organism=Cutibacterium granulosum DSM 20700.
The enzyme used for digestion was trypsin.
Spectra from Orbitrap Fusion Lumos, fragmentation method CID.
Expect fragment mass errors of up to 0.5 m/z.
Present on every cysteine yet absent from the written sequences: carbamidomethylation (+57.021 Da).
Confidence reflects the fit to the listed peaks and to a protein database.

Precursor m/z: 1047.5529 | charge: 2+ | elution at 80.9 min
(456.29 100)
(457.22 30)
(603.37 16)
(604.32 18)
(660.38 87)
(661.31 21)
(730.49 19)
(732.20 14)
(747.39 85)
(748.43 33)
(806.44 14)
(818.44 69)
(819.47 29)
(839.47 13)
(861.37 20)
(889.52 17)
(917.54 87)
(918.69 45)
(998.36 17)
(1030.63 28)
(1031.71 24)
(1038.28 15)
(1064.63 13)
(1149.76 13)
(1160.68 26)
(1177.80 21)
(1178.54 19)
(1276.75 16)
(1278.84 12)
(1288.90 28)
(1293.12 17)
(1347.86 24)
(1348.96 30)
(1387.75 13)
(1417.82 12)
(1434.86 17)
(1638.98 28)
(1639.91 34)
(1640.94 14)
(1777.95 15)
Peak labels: 456.29 y4 | 917.54 y9 | 660.38 y6 | 747.39 y7 | 818.44 y8 | 918.69 y9 iso1 | 1639.91 b15 iso1 | 748.43 y7 iso1 | 457.22 y4 iso1 | 819.47 y8 iso1 | 1288.90 y12 | 1638.98 b15 | 1030.63 y10 | 661.31 y6 iso1 | 730.49 y7-NH3 | 1434.86 b13 | 1276.75 b11 | 603.37 y5 | 806.44 b7 | 1064.63 b9 | 1387.75 y13
Match: FGLPEYVEEIVASGFPAIR
Conf.: almost certain, 99%
Close rivals: nothing close
Molecular formula: C99H148N22O28
Precursor error: +3.8 ppm
Bonds covered: 9 of 18
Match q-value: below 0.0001